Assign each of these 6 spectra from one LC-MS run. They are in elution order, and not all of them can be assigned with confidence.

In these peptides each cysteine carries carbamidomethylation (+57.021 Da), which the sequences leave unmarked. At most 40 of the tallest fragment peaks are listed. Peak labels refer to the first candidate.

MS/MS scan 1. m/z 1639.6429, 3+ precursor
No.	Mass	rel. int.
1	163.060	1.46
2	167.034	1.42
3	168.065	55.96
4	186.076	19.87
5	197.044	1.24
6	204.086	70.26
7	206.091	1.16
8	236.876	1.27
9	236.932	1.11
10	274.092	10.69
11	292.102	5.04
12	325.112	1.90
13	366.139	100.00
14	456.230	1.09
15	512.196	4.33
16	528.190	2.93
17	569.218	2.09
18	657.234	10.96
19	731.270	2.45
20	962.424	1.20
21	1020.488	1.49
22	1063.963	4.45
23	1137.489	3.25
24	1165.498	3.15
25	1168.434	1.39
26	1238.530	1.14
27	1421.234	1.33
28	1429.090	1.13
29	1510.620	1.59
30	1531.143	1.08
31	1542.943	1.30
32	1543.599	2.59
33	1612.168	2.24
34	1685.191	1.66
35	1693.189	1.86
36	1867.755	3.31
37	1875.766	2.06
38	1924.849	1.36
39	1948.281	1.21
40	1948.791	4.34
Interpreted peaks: nothing assigned
Peptide matches: none found

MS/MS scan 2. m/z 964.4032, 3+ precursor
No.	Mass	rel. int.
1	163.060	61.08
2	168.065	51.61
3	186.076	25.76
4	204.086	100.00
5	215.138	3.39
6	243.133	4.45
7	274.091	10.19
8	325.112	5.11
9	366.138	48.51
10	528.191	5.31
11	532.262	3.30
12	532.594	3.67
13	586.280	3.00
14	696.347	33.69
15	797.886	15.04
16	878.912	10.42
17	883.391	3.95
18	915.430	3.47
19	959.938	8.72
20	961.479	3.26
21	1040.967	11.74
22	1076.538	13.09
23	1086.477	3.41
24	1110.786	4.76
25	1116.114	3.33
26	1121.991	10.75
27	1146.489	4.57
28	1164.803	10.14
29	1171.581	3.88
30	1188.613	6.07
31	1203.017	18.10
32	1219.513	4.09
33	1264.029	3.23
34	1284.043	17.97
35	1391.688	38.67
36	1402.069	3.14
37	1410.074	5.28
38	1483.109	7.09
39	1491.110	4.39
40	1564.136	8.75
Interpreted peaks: nothing assigned
Peptide matches: unassigned

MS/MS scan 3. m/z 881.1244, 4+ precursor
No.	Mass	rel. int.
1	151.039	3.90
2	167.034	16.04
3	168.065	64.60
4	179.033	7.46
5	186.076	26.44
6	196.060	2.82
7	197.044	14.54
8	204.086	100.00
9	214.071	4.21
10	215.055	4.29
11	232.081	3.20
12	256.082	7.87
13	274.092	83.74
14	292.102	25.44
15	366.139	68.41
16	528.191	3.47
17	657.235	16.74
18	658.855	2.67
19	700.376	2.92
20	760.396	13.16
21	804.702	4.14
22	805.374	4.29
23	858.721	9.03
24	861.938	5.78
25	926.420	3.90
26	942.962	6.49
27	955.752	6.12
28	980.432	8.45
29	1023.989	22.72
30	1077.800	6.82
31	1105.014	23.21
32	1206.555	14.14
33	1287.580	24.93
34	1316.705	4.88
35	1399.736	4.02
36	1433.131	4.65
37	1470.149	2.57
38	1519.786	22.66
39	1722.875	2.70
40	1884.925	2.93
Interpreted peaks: nothing assigned
Peptide matches: not identified

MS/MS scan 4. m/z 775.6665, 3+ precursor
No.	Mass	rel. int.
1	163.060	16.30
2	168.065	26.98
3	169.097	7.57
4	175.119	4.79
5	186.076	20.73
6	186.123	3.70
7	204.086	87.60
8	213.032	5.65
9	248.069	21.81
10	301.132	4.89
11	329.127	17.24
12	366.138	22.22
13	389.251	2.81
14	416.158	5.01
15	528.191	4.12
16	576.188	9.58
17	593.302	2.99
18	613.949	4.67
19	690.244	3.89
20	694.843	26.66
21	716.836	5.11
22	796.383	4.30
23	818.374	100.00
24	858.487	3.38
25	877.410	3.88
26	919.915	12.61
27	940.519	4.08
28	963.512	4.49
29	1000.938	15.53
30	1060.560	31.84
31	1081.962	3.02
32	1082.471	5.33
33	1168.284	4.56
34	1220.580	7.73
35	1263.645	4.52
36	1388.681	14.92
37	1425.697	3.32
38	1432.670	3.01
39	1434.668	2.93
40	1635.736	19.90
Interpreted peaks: 175.119 (y1); 389.251 (y3); 593.302 (y11^2); 248.069 (b2); 416.158 (b4); 576.188 (b5); 186.123 (y3-H2O^2); 168.065 (HexNAc-2H2O oxonium); 186.076 (HexNAc-H2O oxonium); 204.086 (HexNAc oxonium); 366.138 (HexHexNAc oxonium); 528.191 (Hex2HexNAc oxonium); 716.836 (Y0^2); 818.374 (Y1^2); 919.915 (Y2^2); 1000.938 (Y3^2); 1081.962 (Y4^2); 1432.670 (Y0); 1635.736 (Y1); 169.097 (internal-PA); 329.127 (internal-CPA); 1082.471 (Y4^2 13C)
Peptide matches:
* SCPACPGSN[Glycan:HexNAc2Hex3]ITIR (high)

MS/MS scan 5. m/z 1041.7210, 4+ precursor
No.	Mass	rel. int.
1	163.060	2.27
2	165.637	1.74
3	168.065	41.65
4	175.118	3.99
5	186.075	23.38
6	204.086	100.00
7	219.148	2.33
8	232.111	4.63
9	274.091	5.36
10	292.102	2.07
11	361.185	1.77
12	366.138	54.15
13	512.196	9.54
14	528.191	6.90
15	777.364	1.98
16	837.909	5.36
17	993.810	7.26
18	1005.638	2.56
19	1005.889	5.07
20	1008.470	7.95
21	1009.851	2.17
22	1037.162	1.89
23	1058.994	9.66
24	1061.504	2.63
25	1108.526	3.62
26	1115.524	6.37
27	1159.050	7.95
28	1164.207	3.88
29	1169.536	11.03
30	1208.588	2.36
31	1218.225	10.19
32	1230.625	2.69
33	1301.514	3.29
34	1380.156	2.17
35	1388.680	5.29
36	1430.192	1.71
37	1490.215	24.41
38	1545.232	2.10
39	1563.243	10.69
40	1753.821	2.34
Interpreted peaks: 175.118 (y1); 837.909 (y14^2); 1008.470 (y17^2); 1058.994 (y18^2); 1108.526 (y19^2); 1159.050 (y20^2); 1208.588 (y21^2); 361.185 (b3); 219.148 (a2); 168.065 (HexNAc-2H2O oxonium); 186.075 (HexNAc-H2O oxonium); 204.086 (HexNAc oxonium); 366.138 (HexHexNAc oxonium); 512.196 (HexHexNAcFuc oxonium); 528.191 (Hex2HexNAc oxonium); 993.810 (Y1^3); 1061.504 (Y2^3); 1115.524 (Y3^3); 1169.536 (Y4^3); 1388.680 (Y0^2); 1490.215 (Y1^2); 1563.243 (Y1+Fuc^2); 1753.821 (Y4^2)
Peptide matches:
* FVNVTVTPEDQCRPNNVCTGVLTR plus an N-glycan near 1388 Da; its composition is open (high)

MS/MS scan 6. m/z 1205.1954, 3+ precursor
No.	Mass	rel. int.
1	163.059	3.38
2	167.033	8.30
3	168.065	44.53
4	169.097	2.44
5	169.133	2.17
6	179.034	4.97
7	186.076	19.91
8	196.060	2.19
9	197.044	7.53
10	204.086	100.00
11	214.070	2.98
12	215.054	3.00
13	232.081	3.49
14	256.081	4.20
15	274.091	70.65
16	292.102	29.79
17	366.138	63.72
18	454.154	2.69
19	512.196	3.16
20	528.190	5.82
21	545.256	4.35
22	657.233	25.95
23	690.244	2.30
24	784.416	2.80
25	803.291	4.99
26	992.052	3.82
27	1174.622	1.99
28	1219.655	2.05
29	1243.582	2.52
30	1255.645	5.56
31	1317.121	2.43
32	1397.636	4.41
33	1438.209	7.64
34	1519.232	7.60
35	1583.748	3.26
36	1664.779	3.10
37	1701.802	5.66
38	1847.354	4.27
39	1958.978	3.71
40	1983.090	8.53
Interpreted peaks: nothing assigned
Peptide matches: no confident match

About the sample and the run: Protease: trypsin. The spectra were recorded with HCD fragmentation.